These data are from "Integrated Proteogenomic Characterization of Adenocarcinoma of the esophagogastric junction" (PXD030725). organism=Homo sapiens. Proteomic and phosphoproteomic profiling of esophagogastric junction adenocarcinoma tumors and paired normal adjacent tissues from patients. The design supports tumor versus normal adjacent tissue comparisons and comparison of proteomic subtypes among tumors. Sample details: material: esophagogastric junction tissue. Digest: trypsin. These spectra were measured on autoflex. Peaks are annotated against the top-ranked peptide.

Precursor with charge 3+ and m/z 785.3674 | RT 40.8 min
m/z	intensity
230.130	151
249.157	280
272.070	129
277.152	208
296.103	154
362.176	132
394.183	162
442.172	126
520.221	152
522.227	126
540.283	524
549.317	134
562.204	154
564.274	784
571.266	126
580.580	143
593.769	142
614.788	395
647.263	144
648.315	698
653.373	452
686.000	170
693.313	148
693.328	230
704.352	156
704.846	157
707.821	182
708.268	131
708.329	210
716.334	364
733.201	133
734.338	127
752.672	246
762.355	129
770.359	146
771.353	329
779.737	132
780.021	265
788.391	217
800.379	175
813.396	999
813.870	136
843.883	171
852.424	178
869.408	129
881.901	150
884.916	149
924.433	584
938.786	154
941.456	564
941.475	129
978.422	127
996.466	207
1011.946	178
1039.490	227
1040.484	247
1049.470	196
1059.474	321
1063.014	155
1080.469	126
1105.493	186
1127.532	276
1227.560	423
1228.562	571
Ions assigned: 540.28 y5+, 653.37 y6+ +I, 813.40 y7+ +C[+57.0215], 941.46 y8+ +Q, 1127.53 y9+ +W, 564.27 y9++, 648.32 y11++ +PA, 734.34 y13++ +GD, 881.90 y16++ +HAS, 1039.49 y19++ +SDL, 693.31 y19+++, 277.15 b2+ +YL, 800.38 b7+, 1059.47 b10+ +SGD, 1227.56 b12+ +PA, 771.35 b14++ +WQ, 924.43 y8-NH3+, 869.41 b8-H2O+, 762.36 b14-H2O++, 249.16 a2+, 394.18 int. GAQH, 1228.56 b12+ 13C
Possible identities: {"YLSDLHASGDPAWQC[+57.0215]IGAQHK": "99%"}
PTMs: carbamidomethylation on C15
Molecular formula: C103H152N30O32S
Monoisotopic mass: 2353.0910 Da
Matched intensity: 53%
Protein: Exocyst complex component 2 (EXOC2, Q96KP1)
Taxon: Homo sapiens
Precursor neutral mass: 2353.080 Da